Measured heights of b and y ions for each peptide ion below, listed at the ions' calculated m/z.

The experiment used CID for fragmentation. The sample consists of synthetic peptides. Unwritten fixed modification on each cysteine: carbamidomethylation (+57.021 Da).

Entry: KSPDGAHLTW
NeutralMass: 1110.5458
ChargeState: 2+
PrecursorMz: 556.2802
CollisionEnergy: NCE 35
masses: [205.097, 216.134, 243.121, 306.145, 313.187, 314.166, 347.169, 400.190, 403.711, 419.229, 428.214, 448.717, 454.235, 485.235, 492.233, 556.273, 556.288, 627.325, 684.346, 693.331, 799.373, 806.416, 896.426, 907.463, 983.458]
heights: [262, 156, 19, 498, 24, 15, 82, 36, 176, 68, 339, 145, 999, 60, 116, 6, 6, 30, 286, 219, 112, 465, 521, 198, 262]
ion: ["y(1)", "b(2)", "b(5) 2+", "y(2)", "b(3)", "y(5) 2+", "b(7) 2+", "y(7) 2+", "b(8) 2+", "y(3)", "b(4)", "y(8) 2+", "b(9) 2+", "b(5)", "y(9) 2+", "b(6)", "y(4)", "y(5)", "y(6)", "b(7)", "y(7)", "b(8)", "y(8)", "b(9)", "y(9)"]

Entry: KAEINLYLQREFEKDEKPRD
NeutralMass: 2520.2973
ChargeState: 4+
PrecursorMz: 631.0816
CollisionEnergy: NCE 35
masses: [194.103, 200.139, 215.450, 258.150, 290.146, 296.491, 322.672, 329.182, 335.200, 339.505, 380.185, 387.199, 410.572, 442.266, 444.233, 473.274, 483.576, 508.754, 515.294, 526.262, 537.303, 556.309, 563.957, 582.288, 588.321, 615.354, 618.311, 644.336, 646.810, 656.006, 669.393, 669.678, 679.875, 694.020, 712.376, 724.860, 731.715, 753.409, 759.363, 774.729, 788.889, 798.408, 817.930, 832.456, 845.431, 881.978, 887.458, 926.963, 939.491, 945.540, 983.505, 1004.013, 1016.501, 1040.526, 1068.060, 1073.599, 1097.069, 1116.587, 1161.590, 1163.569, 1194.637, 1229.700, 1292.612, 1358.743, 1448.713, 1505.811, 1634.854]
heights: [12, 24, 16, 35, 26, 7, 160, 25, 8, 44, 219, 412, 8, 42, 265, 21, 24, 62, 263, 32, 11, 100, 175, 127, 36, 140, 143, 448, 90, 103, 157, 157, 116, 190, 322, 25, 585, 54, 363, 999, 97, 32, 322, 57, 317, 348, 74, 311, 559, 25, 78, 103, 43, 183, 1, 7, 38, 5, 7, 5, 14, 1, 3, 3, 1, 3, 4]
ion: ["y(3) 2+", "b(2)", "y(5) 3+", "y(4) 2+", "y(2)", "y(7) 3+", "y(5) 2+", "b(3)", "b(6) 2+", "y(8) 3+", "y(6) 2+", "y(3)", "b(10) 3+", "b(4)", "y(7) 2+", "b(8) 2+", "y(11) 3+", "y(8) 2+", "y(4)", "y(12) 3+", "b(9) 2+", "b(5)", "y(13) 3+", "y(9) 2+", "b(14) 3+", "b(10) 2+", "y(14) 3+", "y(5)", "y(10) 2+", "y(15) 3+", "b(6)", "b(16) 3+", "b(11) 2+", "y(16) 3+", "b(17) 3+", "y(11) 2+", "y(17) 3+", "b(12) 2+", "y(6)", "y(18) 3+", "y(12) 2+", "y(19) 3+", "b(13) 2+", "b(7)", "y(13) 2+", "b(14) 2+", "y(7)", "y(14) 2+", "b(15) 2+", "b(8)", "y(15) 2+", "b(16) 2+", "y(8)", "y(16) 2+", "b(17) 2+", "b(9)", "y(17) 2+", "b(18) 2+", "y(18) 2+", "y(9)", "b(19) 2+", "b(10)", "y(10)", "b(11)", "y(11)", "b(12)", "b(13)"]

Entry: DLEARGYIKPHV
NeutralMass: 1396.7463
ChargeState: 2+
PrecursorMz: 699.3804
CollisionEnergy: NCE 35
masses: [229.118, 255.145, 352.198, 358.161, 403.196, 407.235, 429.198, 480.293, 485.285, 520.804, 572.311, 585.299, 585.325, 593.377, 640.841, 641.867, 642.321, 756.440, 805.384, 813.462, 918.468, 969.563, 1040.600, 1046.563, 1143.616, 1169.643, 1280.675, 1282.727]
heights: [19, 52, 217, 36, 8, 19, 13, 72, 155, 242, 54, 162, 162, 51, 999, 895, 311, 42, 47, 56, 133, 28, 33, 615, 20, 14, 9, 11]
ion: ["b(2)", "y(2)", "y(3)", "b(3)", "b(7) 2+", "y(7) 2+", "b(4)", "y(4)", "y(8) 2+", "y(9) 2+", "b(10) 2+", "b(5)", "y(10) 2+", "y(5)", "b(11) 2+", "y(11) 2+", "b(6)", "y(6)", "b(7)", "y(7)", "b(8)", "y(8)", "y(9)", "b(9)", "b(10)", "y(10)", "b(11)", "y(11)"]

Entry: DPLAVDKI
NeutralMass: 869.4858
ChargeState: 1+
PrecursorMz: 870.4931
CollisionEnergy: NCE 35
masses: [260.197, 326.171, 375.224, 397.208, 474.292, 496.277, 545.329, 611.304, 658.413, 739.398, 755.466]
heights: [8, 59, 25, 165, 42, 266, 80, 183, 39, 96, 999]
ion: ["y(2)", "b(3)", "y(3)", "b(4)", "y(4)", "b(5)", "y(5)", "b(6)", "y(6)", "b(7)", "y(7)"]

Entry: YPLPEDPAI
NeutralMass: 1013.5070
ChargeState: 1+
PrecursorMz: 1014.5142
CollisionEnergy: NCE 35
masses: [300.192, 374.207, 415.219, 471.260, 544.261, 600.303, 641.314, 715.330, 754.398, 812.383, 851.451, 883.420]
heights: [24, 56, 38, 9, 1, 44, 450, 999, 115, 9, 34, 112]
ion: ["y(3)", "b(3)", "y(4)", "b(4)", "y(5)", "b(5)", "y(6)", "b(6)", "y(7)", "b(7)", "y(8)", "b(8)"]

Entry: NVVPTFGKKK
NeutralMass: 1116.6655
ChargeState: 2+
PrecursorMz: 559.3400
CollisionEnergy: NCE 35
masses: [214.119, 275.208, 304.200, 313.187, 354.724, 403.250, 403.303, 410.240, 422.240, 452.784, 460.324, 486.287, 502.319, 511.287, 607.393, 658.356, 708.440, 715.377, 805.493, 843.472, 904.561, 971.567, 1003.630]
heights: [188, 12, 1, 256, 4, 69, 69, 2, 3, 324, 16, 10, 26, 4, 14, 7, 18, 2, 999, 9, 227, 58, 1]
ion: ["b(2)", "y(2)", "y(5) 2+", "b(3)", "y(6) 2+", "y(7) 2+", "y(3)", "b(4)", "b(8) 2+", "y(8) 2+", "y(4)", "b(9) 2+", "y(9) 2+", "b(5)", "y(5)", "b(6)", "y(6)", "b(7)", "y(7)", "b(8)", "y(8)", "b(9)", "y(9)"]

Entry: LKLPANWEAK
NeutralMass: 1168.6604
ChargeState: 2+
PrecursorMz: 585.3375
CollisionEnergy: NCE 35
masses: [218.150, 242.186, 262.184, 319.205, 324.161, 347.193, 355.270, 408.206, 452.323, 464.748, 476.766, 512.285, 523.360, 528.795, 533.272, 637.403, 647.315, 718.352, 815.405, 823.482, 928.489, 952.525, 1023.562, 1056.584]
heights: [30, 216, 1, 1, 1, 5, 264, 13, 4, 52, 1, 3, 5, 72, 18, 4, 12, 20, 999, 5, 558, 73, 18, 3]
ion: ["y(2)", "b(2)", "b(5) 2+", "b(6) 2+", "y(5) 2+", "y(3)", "b(3)", "y(7) 2+", "b(4)", "y(8) 2+", "b(8) 2+", "b(9) 2+", "b(5)", "y(9) 2+", "y(4)", "b(6)", "y(5)", "y(6)", "y(7)", "b(7)", "y(8)", "b(8)", "b(9)", "y(9)"]

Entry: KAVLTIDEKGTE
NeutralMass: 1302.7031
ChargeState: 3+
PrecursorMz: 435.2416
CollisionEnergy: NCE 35
masses: [148.060, 200.139, 249.108, 257.173, 282.137, 299.208, 306.130, 313.715, 339.651, 371.229, 396.193, 412.292, 434.225, 435.750, 446.717, 499.798, 503.259, 513.340, 528.308, 552.793, 563.267, 578.832, 588.311, 626.424, 678.294, 741.451, 791.378, 870.493, 1055.609]
heights: [92, 13, 21, 90, 73, 175, 96, 222, 497, 190, 377, 231, 1, 1, 40, 183, 29, 719, 420, 41, 190, 413, 37, 337, 999, 30, 54, 11, 1]
ion: ["y(1)", "b(2)", "y(2)", "b(5) 2+", "y(5) 2+", "b(3)", "y(3)", "b(6) 2+", "y(6) 2+", "b(7) 2+", "y(7) 2+", "b(4)", "y(4)", "b(8) 2+", "y(8) 2+", "b(9) 2+", "y(9) 2+", "b(5)", "b(10) 2+", "y(10) 2+", "y(5)", "b(11) 2+", "y(11) 2+", "b(6)", "y(6)", "b(7)", "y(7)", "b(8)", "b(10)"]

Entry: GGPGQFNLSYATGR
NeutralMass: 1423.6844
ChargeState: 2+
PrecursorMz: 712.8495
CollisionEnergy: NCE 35
masses: [212.103, 232.140, 269.124, 333.188, 397.183, 404.225, 514.762, 544.251, 567.289, 578.791, 607.302, 654.321, 655.828, 658.294, 684.339, 767.405, 771.378, 858.410, 881.448, 1021.474, 1028.516, 1092.511, 1156.575, 1193.559, 1213.596, 1250.580, 1310.649]
heights: [4, 36, 20, 85, 62, 147, 1, 82, 146, 4, 1, 327, 999, 26, 56, 145, 75, 30, 304, 37, 507, 42, 49, 37, 40, 4, 2]
ion: ["b(3)", "y(2)", "b(4)", "y(3)", "b(5)", "y(4)", "y(9) 2+", "b(6)", "y(5)", "y(10) 2+", "y(11) 2+", "y(6)", "y(12) 2+", "b(7)", "y(13) 2+", "y(7)", "b(8)", "b(9)", "y(8)", "b(10)", "y(9)", "b(11)", "y(10)", "b(12)", "y(11)", "b(13)", "y(12)"]

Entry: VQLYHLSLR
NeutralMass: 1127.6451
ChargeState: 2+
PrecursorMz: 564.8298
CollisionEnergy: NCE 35
masses: [175.119, 228.134, 244.663, 288.203, 313.193, 321.174, 341.218, 375.235, 394.724, 421.232, 451.266, 488.319, 504.282, 515.296, 625.378, 641.341, 754.425, 788.441, 841.457, 901.525, 954.541, 1029.584]
heights: [32, 416, 4, 35, 65, 3, 193, 199, 20, 4, 384, 254, 56, 194, 479, 106, 123, 665, 20, 999, 53, 17]
ion: ["y(1)", "b(2)", "y(4) 2+", "y(2)", "y(5) 2+", "b(5) 2+", "b(3)", "y(3)", "y(6) 2+", "b(7) 2+", "y(7) 2+", "y(4)", "b(4)", "y(8) 2+", "y(5)", "b(5)", "b(6)", "y(6)", "b(7)", "y(7)", "b(8)", "y(8)"]

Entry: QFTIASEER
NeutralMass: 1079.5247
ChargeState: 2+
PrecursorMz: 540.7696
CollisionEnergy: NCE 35
masses: [175.119, 276.134, 296.140, 304.162, 377.182, 403.206, 433.204, 476.740, 490.266, 520.236, 561.303, 591.273, 648.335, 704.357, 777.378, 805.405, 906.420, 952.473]
heights: [42, 92, 7, 83, 30, 42, 172, 29, 40, 579, 31, 999, 6, 140, 15, 266, 27, 20]
ion: ["y(1)", "b(2)", "y(5) 2+", "y(2)", "b(3)", "y(7) 2+", "y(3)", "y(8) 2+", "b(4)", "y(4)", "b(5)", "y(5)", "b(6)", "y(6)", "b(7)", "y(7)", "b(8)", "y(8)"]